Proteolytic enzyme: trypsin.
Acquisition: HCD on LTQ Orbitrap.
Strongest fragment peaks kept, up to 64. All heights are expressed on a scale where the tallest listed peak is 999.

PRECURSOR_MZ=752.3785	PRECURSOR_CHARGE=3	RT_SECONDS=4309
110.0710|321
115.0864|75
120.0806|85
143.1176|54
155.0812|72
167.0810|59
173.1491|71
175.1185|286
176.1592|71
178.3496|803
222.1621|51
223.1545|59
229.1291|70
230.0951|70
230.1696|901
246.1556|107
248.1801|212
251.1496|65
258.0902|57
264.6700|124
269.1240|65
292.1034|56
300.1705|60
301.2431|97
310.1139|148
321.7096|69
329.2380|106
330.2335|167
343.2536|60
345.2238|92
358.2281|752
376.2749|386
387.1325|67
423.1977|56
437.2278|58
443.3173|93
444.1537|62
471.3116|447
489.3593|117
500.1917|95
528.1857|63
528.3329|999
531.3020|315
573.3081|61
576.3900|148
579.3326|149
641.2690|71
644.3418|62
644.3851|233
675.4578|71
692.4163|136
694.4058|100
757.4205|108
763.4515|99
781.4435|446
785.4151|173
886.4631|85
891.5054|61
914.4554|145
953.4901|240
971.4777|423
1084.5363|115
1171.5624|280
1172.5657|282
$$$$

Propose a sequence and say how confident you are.
1. [TMT6plex]-QIGPC[Carbamidomethyl]EGISMGDHLWVAR [99%]

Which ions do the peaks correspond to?
175.12 [y1+], 246.16 [y2+], 345.22 [y3+], 531.30 [y4+], 644.39 [y5+], 781.44 [y6+], 953.49 [y8+], 1084.54 [y9+], 1171.56 [y10+], 358.23 [b1+], 471.31 [b2+], 528.33 [b3+], 785.42 [b5+], 914.46 [b6+], 971.48 [b7+], 229.13 [y2-NH3+], 330.23 [a1+], 443.32 [a2+], 757.42 [a5+], 886.46 [a6+], 155.08 [int. GP], 223.15 [int. HL-CO], 230.10 [int. PC[Carbamidomethyl]-CO], 251.15 [int. HL], 258.09 [int. PC[Carbamidomethyl]], 300.17 [int. LW], 310.11 [int. GDH], 387.13 [int. PC[Carbamidomethyl]E], 423.20 [int. GDHL], 437.23 [int. HLW], 444.15 [int. GPC[Carbamidomethyl]E], 110.07 [immonium H], 230.17 [whole tag], 1172.57 [y10+ isotope]

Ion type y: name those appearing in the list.
y1, y2, y3, y4, y5, y6, y8, y9 and y10.

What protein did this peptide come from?
Glutamine synthetase (GLUL, P15104, Homo sapiens), residues 205 to 222.

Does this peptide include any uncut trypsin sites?
It has none.